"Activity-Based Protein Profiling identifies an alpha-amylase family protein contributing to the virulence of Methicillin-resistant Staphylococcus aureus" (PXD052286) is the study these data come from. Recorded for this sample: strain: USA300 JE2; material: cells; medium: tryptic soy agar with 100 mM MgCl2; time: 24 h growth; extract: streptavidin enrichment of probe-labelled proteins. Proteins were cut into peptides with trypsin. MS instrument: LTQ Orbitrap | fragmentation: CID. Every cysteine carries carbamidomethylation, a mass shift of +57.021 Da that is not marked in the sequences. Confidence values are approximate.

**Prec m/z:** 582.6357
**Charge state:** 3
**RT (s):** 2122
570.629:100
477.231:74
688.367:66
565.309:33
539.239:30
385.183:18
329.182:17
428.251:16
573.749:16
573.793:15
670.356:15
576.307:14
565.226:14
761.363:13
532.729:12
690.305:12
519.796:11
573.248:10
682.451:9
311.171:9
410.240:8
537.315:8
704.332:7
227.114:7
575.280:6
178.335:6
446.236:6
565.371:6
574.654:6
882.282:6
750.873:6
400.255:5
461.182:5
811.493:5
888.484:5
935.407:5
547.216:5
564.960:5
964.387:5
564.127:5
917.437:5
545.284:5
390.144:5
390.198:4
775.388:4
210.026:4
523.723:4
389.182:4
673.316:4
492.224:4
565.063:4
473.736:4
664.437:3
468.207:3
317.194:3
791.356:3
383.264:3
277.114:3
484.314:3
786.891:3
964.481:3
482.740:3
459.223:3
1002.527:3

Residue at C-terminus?
Arginine, R.

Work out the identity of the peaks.
y3 317.194 | y4 446.236 | y5 575.280 | y6 690.305 | y7 791.356 | y9 935.407 | y9++ 468.207 | y10++ 532.729 | b4 383.264 | b5 484.314 | b7 682.451 | b8 811.493 | y10-H2O++ 523.723 | y11-NH3++ 573.749 | y13-H2O++ 673.316 | b6-H2O 565.371 | b7-H2O 664.437

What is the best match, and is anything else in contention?
- IGVLTVVEGSTDEEAAR | 0.99

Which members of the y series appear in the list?
y3, y4, y5, y6, y7, y9 and y10.

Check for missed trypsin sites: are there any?
Count: 0.